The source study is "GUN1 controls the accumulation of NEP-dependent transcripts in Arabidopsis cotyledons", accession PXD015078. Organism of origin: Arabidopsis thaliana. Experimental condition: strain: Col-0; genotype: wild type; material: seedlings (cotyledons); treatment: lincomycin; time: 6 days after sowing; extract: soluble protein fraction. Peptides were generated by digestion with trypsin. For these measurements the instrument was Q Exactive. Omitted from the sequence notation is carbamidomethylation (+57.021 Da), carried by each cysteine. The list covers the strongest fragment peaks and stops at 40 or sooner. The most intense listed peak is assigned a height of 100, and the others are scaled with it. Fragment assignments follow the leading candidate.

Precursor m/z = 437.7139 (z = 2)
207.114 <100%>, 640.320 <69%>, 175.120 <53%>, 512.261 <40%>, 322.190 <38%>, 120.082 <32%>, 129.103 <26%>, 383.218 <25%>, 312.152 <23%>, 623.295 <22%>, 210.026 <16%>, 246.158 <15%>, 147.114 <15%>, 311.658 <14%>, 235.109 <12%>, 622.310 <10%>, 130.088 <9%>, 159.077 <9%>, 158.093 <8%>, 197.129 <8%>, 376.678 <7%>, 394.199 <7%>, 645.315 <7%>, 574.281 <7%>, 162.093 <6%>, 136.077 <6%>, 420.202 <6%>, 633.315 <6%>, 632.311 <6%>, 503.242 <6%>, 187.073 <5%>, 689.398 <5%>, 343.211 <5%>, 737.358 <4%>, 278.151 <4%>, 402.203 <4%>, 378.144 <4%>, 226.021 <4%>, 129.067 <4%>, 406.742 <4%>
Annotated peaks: y1+ (175.12) | y2+ (246.16) | y3+ (383.22) | y4+ (512.26) | y5+ (640.32) | y6++ (394.20) | b2+ (235.11) | y1-NH3+ (158.09) | y5-H2O+ (622.31) | y5-NH3+ (623.30) | y5-H2O++ (311.66) | y5-NH3++ (312.15) | a2+ (207.11) | imm(F) (120.08)
Likeliest peptide: SFQEHAR (0.99)
Modified residues: none | Chemical formula: C37H55N13O12 | Theoretical neutral mass: 873.4093 Da | Precursor mass error: +4.5 ppm | Share of listed intensity explained: 66% | Backbone bonds with an ion: 6 of 6 | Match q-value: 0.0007 | Protein match: Peroxisome biogenesis protein 7 (PEX7, Q9XF57) | Residues: 101-107 | Observed mass: 873.413 Da